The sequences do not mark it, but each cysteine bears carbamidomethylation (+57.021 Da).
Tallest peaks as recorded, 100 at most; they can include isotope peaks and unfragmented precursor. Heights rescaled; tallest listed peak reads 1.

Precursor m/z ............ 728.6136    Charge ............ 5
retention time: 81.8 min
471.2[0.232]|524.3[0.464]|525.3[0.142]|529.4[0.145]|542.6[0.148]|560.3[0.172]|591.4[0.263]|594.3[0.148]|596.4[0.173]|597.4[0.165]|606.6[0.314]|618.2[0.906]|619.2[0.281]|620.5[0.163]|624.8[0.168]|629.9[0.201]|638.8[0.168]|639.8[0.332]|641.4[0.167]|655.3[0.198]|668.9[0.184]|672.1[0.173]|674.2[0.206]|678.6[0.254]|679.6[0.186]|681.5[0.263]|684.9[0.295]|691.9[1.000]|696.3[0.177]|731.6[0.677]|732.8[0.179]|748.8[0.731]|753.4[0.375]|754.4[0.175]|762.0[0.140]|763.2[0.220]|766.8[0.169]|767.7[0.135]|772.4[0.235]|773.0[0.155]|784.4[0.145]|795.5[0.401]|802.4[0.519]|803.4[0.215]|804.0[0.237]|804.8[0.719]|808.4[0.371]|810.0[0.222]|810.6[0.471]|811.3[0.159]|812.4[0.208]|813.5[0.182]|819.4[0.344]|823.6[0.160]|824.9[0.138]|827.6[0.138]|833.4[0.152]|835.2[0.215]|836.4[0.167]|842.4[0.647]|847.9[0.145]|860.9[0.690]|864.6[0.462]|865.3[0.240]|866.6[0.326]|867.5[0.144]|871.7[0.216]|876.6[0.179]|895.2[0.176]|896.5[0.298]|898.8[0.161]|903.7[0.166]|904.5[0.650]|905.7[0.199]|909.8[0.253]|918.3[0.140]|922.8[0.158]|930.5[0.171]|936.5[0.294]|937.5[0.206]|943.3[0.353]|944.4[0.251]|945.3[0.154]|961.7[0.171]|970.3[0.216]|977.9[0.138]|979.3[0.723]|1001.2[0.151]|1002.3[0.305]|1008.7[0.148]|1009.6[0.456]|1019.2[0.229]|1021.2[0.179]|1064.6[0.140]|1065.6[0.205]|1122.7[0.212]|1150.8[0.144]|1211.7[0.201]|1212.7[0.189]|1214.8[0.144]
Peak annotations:
y5 618.2
y7 +AI 802.4
y8 +K 930.5
y11 +PAI 1211.7
y18++ 961.7
b6 596.4
b15++ 795.5
b17++ +KA 895.2
b19++ +VD 1002.3
b23++ 1214.8
y6 or b14++ 731.6
y5 M+1 619.2
y7 M+1 803.4
y11 M+1 1212.7
Top hit: NAPKNALPAERIADQKAVDAKLLPAIKAIPNMKE, almost certain
Monoisotopic mass: 3638.0342 Da; Matched intensity: 17%; Bond coverage: 9 of 33; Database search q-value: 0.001; Organism: Schizosaccharomyces pombe; Neutral mass: 3638.032 Da

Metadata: Sample from Schizosaccharomyces pombe OY26. Sample conditions: strain: oy26; material: whole cell lysate; extract: in-gel digest with GluC. The peptides result from digestion with Glu-C. Fragmentation: CID; instrument: LTQ Orbitrap Elite. Fragment masses are of low resolution, good to about 0.5 m/z.